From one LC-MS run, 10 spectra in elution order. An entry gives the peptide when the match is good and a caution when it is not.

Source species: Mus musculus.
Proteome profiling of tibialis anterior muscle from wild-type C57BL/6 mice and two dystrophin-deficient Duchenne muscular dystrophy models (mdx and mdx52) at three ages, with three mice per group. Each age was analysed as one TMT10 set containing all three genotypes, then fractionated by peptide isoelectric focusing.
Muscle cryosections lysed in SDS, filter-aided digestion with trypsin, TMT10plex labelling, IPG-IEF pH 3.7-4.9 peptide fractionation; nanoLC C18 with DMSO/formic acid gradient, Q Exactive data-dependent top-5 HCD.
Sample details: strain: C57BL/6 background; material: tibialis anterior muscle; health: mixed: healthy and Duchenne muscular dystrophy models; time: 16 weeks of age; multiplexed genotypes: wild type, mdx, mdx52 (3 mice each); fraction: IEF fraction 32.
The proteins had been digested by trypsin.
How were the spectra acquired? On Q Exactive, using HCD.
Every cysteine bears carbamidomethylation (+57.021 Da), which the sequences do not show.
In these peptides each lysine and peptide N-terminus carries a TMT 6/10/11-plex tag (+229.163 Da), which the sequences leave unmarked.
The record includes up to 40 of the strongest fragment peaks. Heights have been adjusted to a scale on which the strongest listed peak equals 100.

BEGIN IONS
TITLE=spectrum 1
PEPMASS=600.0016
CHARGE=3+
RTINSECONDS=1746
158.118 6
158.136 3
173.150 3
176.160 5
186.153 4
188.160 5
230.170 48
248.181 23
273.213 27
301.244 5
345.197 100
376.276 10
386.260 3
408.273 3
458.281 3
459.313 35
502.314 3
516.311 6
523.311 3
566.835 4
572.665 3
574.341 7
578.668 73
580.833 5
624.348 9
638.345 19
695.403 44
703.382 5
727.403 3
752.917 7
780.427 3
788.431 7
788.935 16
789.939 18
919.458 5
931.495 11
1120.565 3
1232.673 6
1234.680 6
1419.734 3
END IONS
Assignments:
376.276,y1 +K
523.311,y2 +M(+15.99)
727.403,y8^2
345.197,b1 +N(+0.98)
458.281,b2 +L
408.273,b3^2 +K
516.311,b5^2 +SE
580.833,b6^2 +E
459.313,y2-CH4SO
574.341,y3-CH4SO
703.382,y4-CH4SO
919.458,y6-CH4SO
695.403,y8-CH4SO^2
578.668,prec-CH4SO^3
230.170,tag ion
Match: N(+0.98)LKSEEDM(+15.99)K, probability 0.99
Elemental formula: C68[13C]12H135N14[15N]3O26S
Theoretical neutral mass: 1796.9799 Da
Intensity explained: 63%
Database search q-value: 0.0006
Protein match: Myoglobin (Mb, P04247)

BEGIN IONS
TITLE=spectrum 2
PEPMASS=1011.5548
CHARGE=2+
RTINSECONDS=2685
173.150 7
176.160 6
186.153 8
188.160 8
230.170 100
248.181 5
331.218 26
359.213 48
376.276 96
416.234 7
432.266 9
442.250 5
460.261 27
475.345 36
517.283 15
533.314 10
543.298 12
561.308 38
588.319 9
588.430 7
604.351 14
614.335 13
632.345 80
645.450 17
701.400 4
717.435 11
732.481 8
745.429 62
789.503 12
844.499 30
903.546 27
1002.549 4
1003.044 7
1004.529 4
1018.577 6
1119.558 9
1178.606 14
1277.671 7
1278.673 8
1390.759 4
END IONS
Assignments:
376.276,y1 +K
475.345,y2 +V
588.430,y3 +L
645.450,y4 +G
732.481,y5 +S
789.503,y6 +G
903.546,y7 +N
1018.577,y8 +D
1178.606,y9 +C
1277.671,y10 +V
1390.759,y11 +L
359.213,b1 +E
460.261,b2 +T
561.308,b3 +T
632.345,b4 +A
745.429,b5 +L
844.499,b6 +V
1004.529,b7 +C
1119.558,b8 +D
442.250,b2-H2O
543.298,b3-H2O
614.335,b4-H2O
331.218,a1
432.266,a2
533.314,a3
604.351,a4
717.435,a5
1002.549,prec-H2O^2
1003.044,prec-NH3^2
230.170,tag ion
1278.673,y10 13C
Match: ETTALVCDNGSGLVK, probability 0.99
Elemental formula: C80[13C]8H150N20[15N]2O29S
Theoretical neutral mass: 2021.0869 Da
Intensity explained: 92%
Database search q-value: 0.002

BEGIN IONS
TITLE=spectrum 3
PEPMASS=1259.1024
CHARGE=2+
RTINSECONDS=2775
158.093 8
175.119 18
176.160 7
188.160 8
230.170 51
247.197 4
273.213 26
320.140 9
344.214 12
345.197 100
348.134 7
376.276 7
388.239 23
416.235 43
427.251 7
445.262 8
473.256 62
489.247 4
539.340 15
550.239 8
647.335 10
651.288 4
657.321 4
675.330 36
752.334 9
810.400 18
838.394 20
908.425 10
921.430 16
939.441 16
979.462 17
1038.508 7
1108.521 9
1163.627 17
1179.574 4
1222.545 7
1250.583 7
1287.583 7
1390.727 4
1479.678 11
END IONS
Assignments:
175.119,y1 +R
550.239,y4 +CNT
651.288,y5 +T
752.334,y6 +T
908.425,y8 +GV
979.462,y9 +A
1222.545,y11 +NE
1479.678,y14 +SAV
345.197,b1 +D
416.235,b2 +A
473.256,b3 +G
675.330,b4 +W(+15.99)
838.394,b5 +Y
939.441,b6 +T
1038.508,b7 +V
158.093,y1-NH3
657.321,b4-H2O
921.430,b6-H2O
388.239,a2
445.262,a3
647.335,a4
810.400,a5
1250.583,prec-NH3^2
230.170,tag ion
Match: DAGW(+15.99)YTVSAVNEAGVTTCNTR, probability 0.75

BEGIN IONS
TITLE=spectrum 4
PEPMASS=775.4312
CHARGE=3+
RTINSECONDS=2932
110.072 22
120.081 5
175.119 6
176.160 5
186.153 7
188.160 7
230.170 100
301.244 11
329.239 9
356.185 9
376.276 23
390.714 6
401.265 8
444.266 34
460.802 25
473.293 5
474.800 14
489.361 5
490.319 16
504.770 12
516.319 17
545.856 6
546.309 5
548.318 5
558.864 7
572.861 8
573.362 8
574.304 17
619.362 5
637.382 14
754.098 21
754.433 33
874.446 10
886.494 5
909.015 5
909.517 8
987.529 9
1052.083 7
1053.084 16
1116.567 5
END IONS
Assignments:
376.276,y1 +K
490.319,y2 +N
619.362,y3 +E
874.446,y6 +D(-18.01)GT
987.529,y7 +L
1116.567,y8 +E
329.239,b1 +V
444.266,b2 +D
401.265,b3^2 +K
474.800,b4^2 +F
548.318,b5^2 +M(+15.99)
473.293,y2-NH3
301.244,a1
754.098,prec-CH4SO^3
120.081,immonium F
230.170,tag ion
754.433,prec-CH4SO^3 13C
Match: VDKFM(+15.99)IELD(-18.01)GTENK, probability 0.75; else VDKFM(+15.99)IELDGT(-18.01)ENK, probability 0.15
Protein match: Beta-enolase (Eno3, P21550)

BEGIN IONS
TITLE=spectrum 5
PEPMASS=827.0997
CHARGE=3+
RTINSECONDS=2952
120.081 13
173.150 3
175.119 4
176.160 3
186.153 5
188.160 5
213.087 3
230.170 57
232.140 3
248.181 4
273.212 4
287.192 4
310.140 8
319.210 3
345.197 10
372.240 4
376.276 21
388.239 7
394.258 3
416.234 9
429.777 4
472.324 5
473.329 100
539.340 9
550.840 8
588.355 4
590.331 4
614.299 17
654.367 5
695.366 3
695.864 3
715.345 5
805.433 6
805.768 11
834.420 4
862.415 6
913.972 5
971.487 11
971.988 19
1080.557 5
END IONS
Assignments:
376.276,y1 +K
473.329,y2 +P
588.355,y3 +D
287.192,b1 +G
416.234,b2 +E
614.299,b4-CH4SO
715.345,b5-CH4SO
862.415,b6-CH4SO
388.239,a2
805.433,prec-CH4SO^3
120.081,immonium F
230.170,tag ion
805.768,prec-CH4SO^3 13C
Match: GEM(+15.99)DTFPTFKFDDPK via the M+1 peak, probability 0.45

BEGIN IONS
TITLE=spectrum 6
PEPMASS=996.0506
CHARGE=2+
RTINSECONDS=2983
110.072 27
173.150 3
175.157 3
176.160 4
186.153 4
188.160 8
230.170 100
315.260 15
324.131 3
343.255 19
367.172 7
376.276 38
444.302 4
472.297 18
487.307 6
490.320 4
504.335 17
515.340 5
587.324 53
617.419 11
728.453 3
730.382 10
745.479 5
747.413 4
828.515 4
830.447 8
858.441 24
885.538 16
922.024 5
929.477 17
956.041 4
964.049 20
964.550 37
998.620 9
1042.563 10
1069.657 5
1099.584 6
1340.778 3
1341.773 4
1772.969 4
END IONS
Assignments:
376.276,y1 +K
504.335,y2 +Q
617.419,y3 +L
745.479,y4 +Q
343.255,b1 +I
472.297,b2 +E
587.324,b3 +D
730.382,b4 +E(+14.02)
858.441,b5 +Q
929.477,b6 +A
1042.563,b7 +L
1099.584,b8 +G
487.307,y2-NH3
728.453,y4-NH3
828.515,y5-CH4SO
885.538,y6-CH4SO
998.620,y7-CH4SO
1069.657,y8-CH4SO
1340.778,y10-CH4SO
315.260,a1
444.302,a2
830.447,a5
964.049,prec-CH4SO^2
230.170,tag ion
964.550,prec-CH4SO^2 13C
1341.773,y10-CH4SO 13C
Match: IEDE(+14.02)QALGM(+15.99)QLQK, probability 0.90
Elemental formula: C80[13C]8H149N19[15N]2O28S
Theoretical neutral mass: 1990.0811 Da
Intensity explained: 84%
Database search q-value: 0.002

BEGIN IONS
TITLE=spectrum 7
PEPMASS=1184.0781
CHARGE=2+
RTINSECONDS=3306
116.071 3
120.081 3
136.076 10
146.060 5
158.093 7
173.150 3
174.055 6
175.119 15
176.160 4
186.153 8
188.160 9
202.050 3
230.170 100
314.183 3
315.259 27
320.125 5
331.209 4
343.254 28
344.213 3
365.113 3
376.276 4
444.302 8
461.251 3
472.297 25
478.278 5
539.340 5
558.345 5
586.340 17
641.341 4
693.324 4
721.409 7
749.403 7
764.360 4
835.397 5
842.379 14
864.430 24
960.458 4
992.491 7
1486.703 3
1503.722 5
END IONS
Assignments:
175.119,y1 +R
331.209,y3 +GV
478.278,y4 +F
641.341,y5 +Y
960.458,y7 +TW(+31.99)
1503.722,y12
343.254,b1 +I
472.297,b2 +E
586.340,b3 +N
749.403,b4 +Y
864.430,b5 +D
992.491,b6 +Q
158.093,y1-NH3
314.183,y3-NH3
461.251,y4-NH3
842.379,y6-NH3
1486.703,y12-NH3
315.259,a1
444.302,a2
558.345,a3
721.409,a4
320.125,int. TW(+31.99)
120.081,immonium F
136.076,immonium Y
230.170,tag ion
Match: IENYDQSTQVTW(+31.99)YFGVR, probability 0.85
Elemental formula: C104[13C]4H156N25[15N]O34
Theoretical neutral mass: 2366.1382 Da
Intensity explained: 83%
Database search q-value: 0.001
Protein match: Titin (Ttn, A2ASS6)

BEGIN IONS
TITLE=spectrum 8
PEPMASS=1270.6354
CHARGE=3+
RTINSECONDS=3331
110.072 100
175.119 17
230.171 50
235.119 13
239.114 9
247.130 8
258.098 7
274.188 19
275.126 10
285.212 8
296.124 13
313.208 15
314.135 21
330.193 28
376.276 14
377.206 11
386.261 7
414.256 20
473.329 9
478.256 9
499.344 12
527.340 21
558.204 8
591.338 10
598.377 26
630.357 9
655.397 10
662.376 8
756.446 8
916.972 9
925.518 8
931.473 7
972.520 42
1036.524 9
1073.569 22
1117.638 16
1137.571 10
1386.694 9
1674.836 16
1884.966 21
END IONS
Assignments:
175.119,y1 +R
274.188,y2 +V
630.357,y5 +LNE
1117.638,y9
1674.836,y14
1884.966,y16 +PI
377.206,b1 +M(+15.99)
478.256,b2 +T
591.338,b3 +I
662.376,b4 +A
1036.524,b8
1137.571,b9 +T
414.256,b2-CH4SO
527.340,b3-CH4SO
598.377,b4-CH4SO
655.397,b5-CH4SO
756.446,b6-CH4SO
972.520,b8-CH4SO
1073.569,b9-CH4SO
1386.694,b12-CH4SO
296.124,int. DTP-H2O
314.135,int. DTP
558.204,int. PSEED
110.072,immonium H
230.171,tag ion
Match: M(+15.99)TIAGTTDTPTDVTHHPIPSEEDINFILNEVR via the M+1 peak, probability 0.90
Elemental formula: C162[13C]4H263N42[15N]O57S
Theoretical neutral mass: 3807.8828 Da
Intensity explained: 75%
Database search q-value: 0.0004
Protein match: Glycerol-3-phosphate dehydrogenase, mitochondrial (Gpd2, Q64521)

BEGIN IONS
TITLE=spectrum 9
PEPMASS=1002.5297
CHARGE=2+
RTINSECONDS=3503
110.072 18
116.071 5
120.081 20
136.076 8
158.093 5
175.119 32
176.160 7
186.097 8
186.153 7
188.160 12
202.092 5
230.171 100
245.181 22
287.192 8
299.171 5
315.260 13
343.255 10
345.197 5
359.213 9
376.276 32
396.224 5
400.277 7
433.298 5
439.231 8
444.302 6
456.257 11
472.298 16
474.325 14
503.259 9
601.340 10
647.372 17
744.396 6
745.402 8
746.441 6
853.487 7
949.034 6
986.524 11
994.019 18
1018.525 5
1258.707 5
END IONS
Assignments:
175.119,y1 +R
456.257,y4 +PPS
1018.525,y10
343.255,b1 +L
472.298,b2 +E
601.340,b3 +E
744.396,b4 +E(+14.02)
986.524,b6 +LE
158.093,y1-NH3
439.231,y4-NH3
315.260,a1
444.302,a2
994.019,prec-NH3^2
120.081,immonium F
230.171,tag ion
Match: LEEE(+14.02)LELGFSASPPSR, probability 0.35

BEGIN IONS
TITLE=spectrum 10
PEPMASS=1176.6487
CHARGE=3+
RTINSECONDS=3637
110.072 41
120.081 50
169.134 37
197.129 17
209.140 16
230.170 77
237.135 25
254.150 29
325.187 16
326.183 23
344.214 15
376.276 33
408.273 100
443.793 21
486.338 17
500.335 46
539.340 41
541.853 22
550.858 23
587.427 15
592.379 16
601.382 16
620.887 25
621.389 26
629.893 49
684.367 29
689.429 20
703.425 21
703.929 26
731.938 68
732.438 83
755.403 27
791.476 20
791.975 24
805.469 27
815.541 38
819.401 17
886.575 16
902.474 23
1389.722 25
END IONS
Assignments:
326.183,y3 +HVA
587.427,b1 +K
815.541,b3 +LD
408.273,b3^2
886.575,b4 +A
443.793,b4^2
500.335,b5^2 +L
550.858,b6^2 +T
601.382,b7^2 +T
629.893,b8^2 +G
703.425,b9^2 +F
731.938,b10^2 +G
805.469,b11^2 +F
902.474,y19-H2O^2
541.853,b6-H2O^2
592.379,b7-H2O^2
620.887,b8-H2O^2
169.134,int. PV-CO
197.129,int. PV
209.140,int. HV-CO
237.135,int. HV
254.150,int. PVG
325.187,int. PVGA
110.072,immonium H
120.081,immonium F
230.170,tag ion
621.389,b8-H2O^2 13C
703.929,b9^2 13C
732.438,b10^2 13C
Match: KLDALTTGFGFPVGAATLADEVGVDVAQHVA, probability 0.90
Elemental formula: C154[13C]8H257N37[15N]2O48
Theoretical neutral mass: 3526.9077 Da
Intensity explained: 79%
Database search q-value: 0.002
Protein match: Trifunctional enzyme subunit alpha, mitochondrial (Hadha, Q8BMS1)